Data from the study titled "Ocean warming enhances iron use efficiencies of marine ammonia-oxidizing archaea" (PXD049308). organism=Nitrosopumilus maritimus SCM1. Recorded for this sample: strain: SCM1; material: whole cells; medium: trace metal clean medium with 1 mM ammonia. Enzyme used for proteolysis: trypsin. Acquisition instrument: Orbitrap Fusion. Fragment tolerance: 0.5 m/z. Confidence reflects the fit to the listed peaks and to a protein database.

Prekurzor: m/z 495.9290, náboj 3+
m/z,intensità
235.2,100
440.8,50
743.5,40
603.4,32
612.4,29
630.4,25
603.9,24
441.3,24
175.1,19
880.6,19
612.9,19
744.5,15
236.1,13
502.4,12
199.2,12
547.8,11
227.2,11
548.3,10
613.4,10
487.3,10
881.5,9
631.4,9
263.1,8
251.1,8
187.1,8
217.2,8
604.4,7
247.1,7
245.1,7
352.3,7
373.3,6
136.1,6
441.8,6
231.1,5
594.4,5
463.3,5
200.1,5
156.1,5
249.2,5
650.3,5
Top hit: DFETIHLQEVVR
Estimated confidence: confident, 99%
Alternative assignments: none
Elemental formula: C66H104N18O21
Monoisotopic mass: 1484.7623 Da
Bond coverage: 9 of 11
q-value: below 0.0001
Species: Nitrosopumilus maritimus
Neutral mass: 1484.765 Da
Fragment assignments: 235.2 (a2+), 440.8 (y7++), 743.5 (y6+), 603.4 (y10-H2O++), 612.4 (y10++ or y5-H2O+), 630.4 (y5+), 175.1 (y1+), 880.6 (y7+), 744.5 (y6+ iso1), 502.4 (y4+), 547.8 (y9++), 881.5 (y7+ iso1), 631.4 (y5+ iso1), 263.1 (b2+), 187.1 (y3++), 247.1 (b4++), 245.1 (b2-H2O+), 373.3 (y3+)